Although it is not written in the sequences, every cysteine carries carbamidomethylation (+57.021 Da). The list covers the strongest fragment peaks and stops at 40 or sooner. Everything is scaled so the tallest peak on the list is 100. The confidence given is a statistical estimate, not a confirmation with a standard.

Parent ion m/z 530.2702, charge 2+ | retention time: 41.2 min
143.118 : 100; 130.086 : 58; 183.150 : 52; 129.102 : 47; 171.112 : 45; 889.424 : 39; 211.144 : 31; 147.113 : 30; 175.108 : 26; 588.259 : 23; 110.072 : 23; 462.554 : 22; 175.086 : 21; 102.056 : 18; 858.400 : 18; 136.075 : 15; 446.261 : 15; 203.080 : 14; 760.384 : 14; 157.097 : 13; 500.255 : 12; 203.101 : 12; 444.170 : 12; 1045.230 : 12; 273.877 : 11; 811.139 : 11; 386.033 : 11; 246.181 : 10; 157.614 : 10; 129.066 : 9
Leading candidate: AVEANEAEVK - 99%
Modifications: none | Formula: C44H74N12O18 | Error: +1.4 ppm | Cleavages seen: 5 of 9 | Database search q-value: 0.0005 | Precursor neutral mass: 1058.526 Da | Stretches of unproven order: A1-V2, A4-E6, A7-E8
Assignments: immonium E = 102.056 | y1-H2O = 129.102 | y1-NH3 = 130.086 | a2 = 143.118 | y1 = 147.113 | b2 = 171.112 | y2 = 246.181 | internal-EANE = 444.170 | y4 = 446.261 | y7 = 760.384 | y8 = 889.424

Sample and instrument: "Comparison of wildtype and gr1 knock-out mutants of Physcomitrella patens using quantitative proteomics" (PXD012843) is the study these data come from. Sample origin: Physcomitrium patens. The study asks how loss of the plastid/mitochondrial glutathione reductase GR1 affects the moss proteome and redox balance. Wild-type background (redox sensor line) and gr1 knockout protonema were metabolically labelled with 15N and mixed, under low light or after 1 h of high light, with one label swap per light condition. Recorded for this sample: material: protonema; treatment: high light; time: 1 h; mixed genotypes: wild type background (plastid roGFP2 sensor line) and gr1 knockout. Digestion protease: trypsin. MS instrument: Q Exactive | fragmentation: HCD.